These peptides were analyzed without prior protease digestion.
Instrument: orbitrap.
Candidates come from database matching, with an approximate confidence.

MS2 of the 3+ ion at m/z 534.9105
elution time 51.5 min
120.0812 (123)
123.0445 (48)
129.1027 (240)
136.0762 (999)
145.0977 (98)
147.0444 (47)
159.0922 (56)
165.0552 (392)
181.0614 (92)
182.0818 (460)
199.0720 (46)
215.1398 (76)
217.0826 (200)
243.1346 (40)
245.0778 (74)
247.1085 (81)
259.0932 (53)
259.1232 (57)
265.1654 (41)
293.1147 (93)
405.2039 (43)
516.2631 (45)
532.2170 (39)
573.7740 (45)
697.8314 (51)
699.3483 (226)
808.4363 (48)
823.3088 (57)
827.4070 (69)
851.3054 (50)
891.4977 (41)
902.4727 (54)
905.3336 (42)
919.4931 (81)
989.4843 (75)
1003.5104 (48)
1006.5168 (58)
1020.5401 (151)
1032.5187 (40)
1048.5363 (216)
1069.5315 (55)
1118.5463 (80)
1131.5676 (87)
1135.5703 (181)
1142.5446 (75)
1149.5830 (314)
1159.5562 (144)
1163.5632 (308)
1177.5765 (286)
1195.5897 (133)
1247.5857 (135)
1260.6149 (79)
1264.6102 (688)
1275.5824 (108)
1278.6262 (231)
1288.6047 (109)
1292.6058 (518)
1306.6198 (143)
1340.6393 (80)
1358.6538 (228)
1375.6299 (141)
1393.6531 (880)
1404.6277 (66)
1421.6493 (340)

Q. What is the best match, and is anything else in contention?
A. DEYKRRWEEEY
Reliability: confident, 99%
Other candidates: -

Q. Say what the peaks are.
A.
Y immonium	136.08
W immonium	159.09
y1+	182.08
a2+	217.08
b2+	245.08
y2-H2O+	293.11
b8-NH3++	573.77
a8+	1135.57
b8+	1163.56
y8-H2O+	1177.58
y8+	1195.59
a9+	1264.61
b9-NH3+	1275.58
b9+	1292.61
y9-H2O+	1340.64
y9+	1358.65
a10+	1393.65
b10-NH3+	1404.63
b10+	1421.65

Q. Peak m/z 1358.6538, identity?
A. Identity of m/z 1358.6538: y9+ - the last 9 residues (YKRRWEEEY), charge 1+.

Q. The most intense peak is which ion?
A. That's Y immonium at m/z 136.0762, in other words the immonium ion of tyrosine.

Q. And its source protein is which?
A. Non-homologous end joining factor IFFO1 (IFFO1, Q0D2I5), residues 253 to 263.

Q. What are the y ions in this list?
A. y1, y8 and y9.